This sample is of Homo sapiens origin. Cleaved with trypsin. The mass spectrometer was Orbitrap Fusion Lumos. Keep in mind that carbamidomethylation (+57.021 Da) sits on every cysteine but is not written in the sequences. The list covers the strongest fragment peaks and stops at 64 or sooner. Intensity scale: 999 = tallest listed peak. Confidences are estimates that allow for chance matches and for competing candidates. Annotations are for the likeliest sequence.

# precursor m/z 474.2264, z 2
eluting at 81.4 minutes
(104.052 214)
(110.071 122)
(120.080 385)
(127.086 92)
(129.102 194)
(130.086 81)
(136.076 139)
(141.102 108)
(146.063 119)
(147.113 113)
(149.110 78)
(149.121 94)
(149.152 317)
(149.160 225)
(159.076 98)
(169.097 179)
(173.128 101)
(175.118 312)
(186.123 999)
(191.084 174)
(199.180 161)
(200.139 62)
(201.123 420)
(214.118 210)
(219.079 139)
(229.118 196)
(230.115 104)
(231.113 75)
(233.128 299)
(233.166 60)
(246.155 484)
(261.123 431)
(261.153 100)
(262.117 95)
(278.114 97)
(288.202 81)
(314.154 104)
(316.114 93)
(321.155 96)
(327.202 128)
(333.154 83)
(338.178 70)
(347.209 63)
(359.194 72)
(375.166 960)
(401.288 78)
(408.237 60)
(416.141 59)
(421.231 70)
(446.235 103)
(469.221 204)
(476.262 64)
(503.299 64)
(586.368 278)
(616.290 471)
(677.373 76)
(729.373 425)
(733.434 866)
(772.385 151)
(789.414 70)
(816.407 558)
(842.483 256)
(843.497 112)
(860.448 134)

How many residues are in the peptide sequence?
7 amino acid residues.

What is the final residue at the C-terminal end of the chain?
Arginine (R)

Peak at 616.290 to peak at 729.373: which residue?
The observed gap, 113.083, agrees with the residue mass of leucine or isoleucine (L/I), 113.084.

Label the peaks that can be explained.
175.12	y1+ +R
338.18	y2+ +Y
469.22	y3+ +M
616.29	y4+ +F
729.37	y5+ +L
816.41	y6+ +S
219.08	b2+ +MS
321.16	y2-NH3+
314.15	b3-H2O+
191.08	a2+
104.05	imm(M)
120.08	imm(F)
136.08	imm(Y)

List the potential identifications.
MSLFMYR - near certain